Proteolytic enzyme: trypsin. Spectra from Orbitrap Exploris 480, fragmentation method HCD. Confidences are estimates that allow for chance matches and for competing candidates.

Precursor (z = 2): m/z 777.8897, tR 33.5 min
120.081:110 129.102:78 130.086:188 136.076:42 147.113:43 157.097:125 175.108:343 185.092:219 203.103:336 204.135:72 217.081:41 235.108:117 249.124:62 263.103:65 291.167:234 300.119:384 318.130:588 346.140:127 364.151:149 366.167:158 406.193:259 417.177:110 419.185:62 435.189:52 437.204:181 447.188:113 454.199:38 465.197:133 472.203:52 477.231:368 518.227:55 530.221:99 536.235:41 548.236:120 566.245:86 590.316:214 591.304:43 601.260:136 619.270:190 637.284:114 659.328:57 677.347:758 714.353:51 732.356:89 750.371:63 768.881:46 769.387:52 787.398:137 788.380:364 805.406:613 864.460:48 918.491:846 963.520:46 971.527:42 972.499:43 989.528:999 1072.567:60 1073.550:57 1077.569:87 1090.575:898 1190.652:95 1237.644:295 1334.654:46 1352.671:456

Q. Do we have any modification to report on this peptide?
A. No, none.

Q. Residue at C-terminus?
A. Lysine, K.

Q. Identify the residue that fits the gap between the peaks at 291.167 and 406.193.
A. The peaks are 115.026 apart, matching aspartate (D) with residue mass 115.027.

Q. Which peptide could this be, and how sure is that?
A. TTDFTALQSLADSGK (confidence 99%)

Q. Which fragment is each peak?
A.
- imm(F), 120.081
- y1-H2O, 129.102
- y1-NH3, 130.086
- y1, 147.113
- a2, 175.108
- b2-H2O, 185.092
- b2, 203.103
- y2, 204.135
- int(TD), 217.081
- int(DF-CO), 235.108
- int(FT), 249.124
- int(DF), 263.103
- y3, 291.167
- b3-H2O, 300.119
- b3, 318.130
- int(TDF-H2O), 346.140
- int(TDF), 364.151
- y4, 406.193
- int(DFTA), 435.189
- a4, 437.204
- b4-H2O, 447.188
- b4, 465.197
- y5, 477.231
- b5-H2O, 548.236
- b5, 566.245
- y6, 590.316
- b6-H2O, 619.270
- b6, 637.284
- y7, 677.347
- b7-H2O, 732.356
- b7, 750.371
- prec-H2O^2, 768.881
- prec-H2O^2 iso1, 769.387
- y8-H2O, 787.398
- y8-NH3, 788.380
- y8, 805.406
- y9, 918.491
- y10-NH3, 972.499
- y10, 989.528
- y11-H2O, 1072.567
- y11-NH3, 1073.550
- y11, 1090.575
- y12, 1237.644
- y13-H2O, 1334.654
- y13, 1352.671

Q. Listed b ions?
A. b2, b3, b4, b5, b6 and b7.